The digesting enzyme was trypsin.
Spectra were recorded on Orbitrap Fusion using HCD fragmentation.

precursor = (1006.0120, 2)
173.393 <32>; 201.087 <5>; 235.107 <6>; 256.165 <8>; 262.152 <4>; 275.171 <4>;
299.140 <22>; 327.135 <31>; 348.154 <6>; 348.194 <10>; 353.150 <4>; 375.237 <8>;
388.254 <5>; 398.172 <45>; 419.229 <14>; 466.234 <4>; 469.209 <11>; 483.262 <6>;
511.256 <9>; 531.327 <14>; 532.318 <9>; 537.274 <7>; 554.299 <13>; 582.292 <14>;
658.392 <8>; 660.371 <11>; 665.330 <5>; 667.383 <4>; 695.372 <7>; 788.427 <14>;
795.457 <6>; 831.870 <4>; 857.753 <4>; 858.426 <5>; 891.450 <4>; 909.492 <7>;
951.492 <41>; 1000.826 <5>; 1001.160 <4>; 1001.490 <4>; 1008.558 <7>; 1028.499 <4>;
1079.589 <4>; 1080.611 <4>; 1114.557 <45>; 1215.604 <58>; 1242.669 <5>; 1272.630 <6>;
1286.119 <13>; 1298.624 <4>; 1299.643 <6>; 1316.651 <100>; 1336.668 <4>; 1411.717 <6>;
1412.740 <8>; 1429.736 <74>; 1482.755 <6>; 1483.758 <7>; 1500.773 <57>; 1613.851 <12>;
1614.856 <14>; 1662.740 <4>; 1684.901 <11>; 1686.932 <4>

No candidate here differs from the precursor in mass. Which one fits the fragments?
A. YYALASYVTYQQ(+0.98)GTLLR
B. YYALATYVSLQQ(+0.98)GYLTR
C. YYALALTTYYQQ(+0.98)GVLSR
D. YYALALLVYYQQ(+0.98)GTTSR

C, i.e. YYALALTTYYQQ(+0.98)GVLSR.

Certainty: 95%
What each peak is: 235.107 [int(YA)]; 256.165 [int(ALA)]; 262.152 [y2]; 299.140 [a2]; 327.135 [b2]; 348.194 [int(YAL)]; 375.237 [y3]; 398.172 [b3]; 419.229 [int(YALA)]; 483.262 [a4]; 511.256 [b4]; 531.327 [y5]; 554.299 [a5]; 582.292 [b5]; 660.371 [y6]; 667.383 [a6]; 695.372 [b6]; 788.427 [y7]; 951.492 [y8]; 1114.557 [y9]; 1215.604 [y10]; 1316.651 [y11]; 1411.717 [y12-H2O]; 1429.736 [y12]; 1482.755 [y13-H2O]; 1483.758 [y13-NH3]; 1500.773 [y13]; 1613.851 [y14]; 1614.856 [y14 iso1]; 1684.901 [y15]